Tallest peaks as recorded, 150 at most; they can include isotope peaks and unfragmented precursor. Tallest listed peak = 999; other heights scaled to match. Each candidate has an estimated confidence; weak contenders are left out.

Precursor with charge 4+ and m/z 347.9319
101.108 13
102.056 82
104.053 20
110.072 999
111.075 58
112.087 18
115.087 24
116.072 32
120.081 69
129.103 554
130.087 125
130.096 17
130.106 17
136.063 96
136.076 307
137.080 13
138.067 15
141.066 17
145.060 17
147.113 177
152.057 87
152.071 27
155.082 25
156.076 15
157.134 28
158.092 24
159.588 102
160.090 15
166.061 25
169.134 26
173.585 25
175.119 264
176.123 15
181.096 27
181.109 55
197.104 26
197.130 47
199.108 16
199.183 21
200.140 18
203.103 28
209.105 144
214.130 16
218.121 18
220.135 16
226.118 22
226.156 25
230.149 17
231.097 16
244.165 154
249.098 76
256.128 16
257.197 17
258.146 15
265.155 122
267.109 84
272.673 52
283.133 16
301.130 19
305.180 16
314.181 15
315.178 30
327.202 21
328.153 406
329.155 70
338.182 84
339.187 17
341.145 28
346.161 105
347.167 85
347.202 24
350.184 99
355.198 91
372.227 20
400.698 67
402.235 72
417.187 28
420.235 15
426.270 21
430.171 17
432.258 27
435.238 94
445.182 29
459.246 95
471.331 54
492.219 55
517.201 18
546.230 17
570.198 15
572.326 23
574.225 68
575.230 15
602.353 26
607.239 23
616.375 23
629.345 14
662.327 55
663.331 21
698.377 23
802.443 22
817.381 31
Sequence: HAHLIGSYHEPK
How sure: confident, 99%
Modifications: none
Chemical formula: C63H93N19O17
Monoisotopic mass: 1387.6997 Da
Neutral mass: 1387.698 Da
Order taken from the database: H1-A2, S7-E10
Annotated peaks: y1 = 147.113 | y2 = 244.165 | y7 = 817.381 | b2 = 209.105 | b3 = 346.161 | b3 2+ = 173.585 | b4 = 459.246 | b5 = 572.326 | b6 = 629.345 | b6 2+ = 315.178 | y1-H2O = 129.103 | y1-NH3 = 130.087 | y2-H2O = 226.156 | y3-H2O = 355.198 | b3-H2O = 328.153 | b7-H2O = 698.377 | a2 = 181.109 | int GS = 145.060 | int HE-H2O = 249.098 | int IGS = 258.146 | int HE = 267.109 | int YH = 301.130 | int YHE = 430.171 | int GSYH = 445.182 | int SYHE = 517.201 | immonium K = 101.108 | immonium E = 102.056 | immonium H = 110.072 | immonium Y = 136.076 | immonium H isotope = 111.075 | y1-H2O isotope = 130.106 | immonium Y isotope = 137.080 | b3-H2O isotope = 329.155

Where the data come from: The sample is from Neurospora crassa. Sample details: strain: FGSC 2489; genotype: wild type; medium: Vogel's salts, pre-grown on 2% sucrose; treatment: D-xylose; dose: 2 mM; time: 2 minute. Proteins were proteolysed with trypsin. The data come from Q Exactive.